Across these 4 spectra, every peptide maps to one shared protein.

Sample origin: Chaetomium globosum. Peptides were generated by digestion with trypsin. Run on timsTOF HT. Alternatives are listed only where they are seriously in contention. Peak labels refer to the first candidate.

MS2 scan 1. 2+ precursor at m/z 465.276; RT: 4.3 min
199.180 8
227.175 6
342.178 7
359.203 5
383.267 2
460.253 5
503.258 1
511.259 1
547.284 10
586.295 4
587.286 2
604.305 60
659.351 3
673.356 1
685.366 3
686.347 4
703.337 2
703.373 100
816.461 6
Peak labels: a2 199.180, b2 227.175, y3-NH3 342.178, y3 359.203, b4 383.267, y4 460.253, y5 547.284, y6-H2O 586.295, y6-NH3 587.286, y6 604.305, y7-H2O 685.366, y7-NH3 686.347, y7 703.373, y8 816.461
Suggested sequence: LIVGSTPSR
Probability correct: 0.99

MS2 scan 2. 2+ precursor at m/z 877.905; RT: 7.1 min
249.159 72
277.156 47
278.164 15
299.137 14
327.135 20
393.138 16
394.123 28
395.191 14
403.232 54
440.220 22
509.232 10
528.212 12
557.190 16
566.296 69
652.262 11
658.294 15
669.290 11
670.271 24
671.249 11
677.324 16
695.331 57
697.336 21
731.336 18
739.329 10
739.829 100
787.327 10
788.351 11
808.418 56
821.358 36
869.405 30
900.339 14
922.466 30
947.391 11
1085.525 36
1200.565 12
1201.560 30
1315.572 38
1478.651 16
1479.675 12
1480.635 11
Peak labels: a2 249.159, b2 277.156, YY internal 327.135, YN(+0.98)D internal 394.123, y4 403.232, b3 440.220, YYN(+0.98)D internal 557.190, y5 566.296, b5-H2O 652.262, y11(2+) 658.294, b5 670.271, y6-H2O 677.324, y6 695.331, y12(2+) 739.829, y7 808.418, y13(2+) 821.358, y8 922.466, b7 947.391, y9 1085.525, y10 1200.565, y11 1315.572, y12 1478.651
Suggested sequence: LYYN(+0.98)DYNLEYNAAK
Probability correct: 0.95

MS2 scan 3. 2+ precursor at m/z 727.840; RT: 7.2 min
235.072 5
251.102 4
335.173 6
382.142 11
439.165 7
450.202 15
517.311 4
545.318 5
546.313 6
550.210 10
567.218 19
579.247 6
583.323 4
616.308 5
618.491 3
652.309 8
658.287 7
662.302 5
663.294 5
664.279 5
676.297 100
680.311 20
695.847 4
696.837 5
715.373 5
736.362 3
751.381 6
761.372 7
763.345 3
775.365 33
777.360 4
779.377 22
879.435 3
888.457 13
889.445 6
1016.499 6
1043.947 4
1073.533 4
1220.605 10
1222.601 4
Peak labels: b2 235.072, y3 335.173, b3 382.142, b4 439.165, y4 450.202, b5 567.218, y5 579.247, b6-CH4SO 616.308, a6 652.309, y6-H2O 658.287, b6-H2O 662.302, b6-NH3 663.294, y6 676.297, b6 680.311, b7-CH4SO 715.373, a7 751.381, b7-H2O 761.372, y7 775.365, b7 779.377, y8 888.457, y9 1016.499, y10 1073.533, y11 1220.605
Suggested sequence: SM(+15.99)FGQLVPEN(+0.98)GMK
Probability correct: 0.98

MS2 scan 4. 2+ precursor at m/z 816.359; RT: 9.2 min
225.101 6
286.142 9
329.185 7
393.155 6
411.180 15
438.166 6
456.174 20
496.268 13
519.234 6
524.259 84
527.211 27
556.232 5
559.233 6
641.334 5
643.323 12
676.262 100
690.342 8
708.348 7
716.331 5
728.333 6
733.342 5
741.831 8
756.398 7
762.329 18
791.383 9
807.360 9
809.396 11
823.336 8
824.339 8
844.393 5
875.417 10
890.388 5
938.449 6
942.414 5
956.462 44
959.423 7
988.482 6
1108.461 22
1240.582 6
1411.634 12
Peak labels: b2 225.101, PST internal 286.142, b3 411.180, PGEGD internal 456.174, a4 496.268, b4 524.259, PGEGDA internal 527.211, y7 676.262, b6-H2O 690.342, b6 708.348, b14(2+) 741.831, b7-H2O 791.383, precursor-H2O(2+) 807.360, b7 809.396, y8 823.336, y8 iso1 824.339, b8-H2O 938.449, b8 956.462, y11 1108.461, b13 1411.634
Suggested sequence: HSWIPSTFPGEGDAM
Probability correct: 0.99

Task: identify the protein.
Beta-xylanase (CHGG_00030, Q2HIC4).

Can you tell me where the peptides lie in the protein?
SMFGQLVPENGMK (54-66), LYYNDYNLEYNAAK (186-199), LIVGSTPSR (226-234), HSWIPSTFPGEGDAM (302-316).

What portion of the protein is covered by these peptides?
Sequence coverage: 51/412 residues, 12%.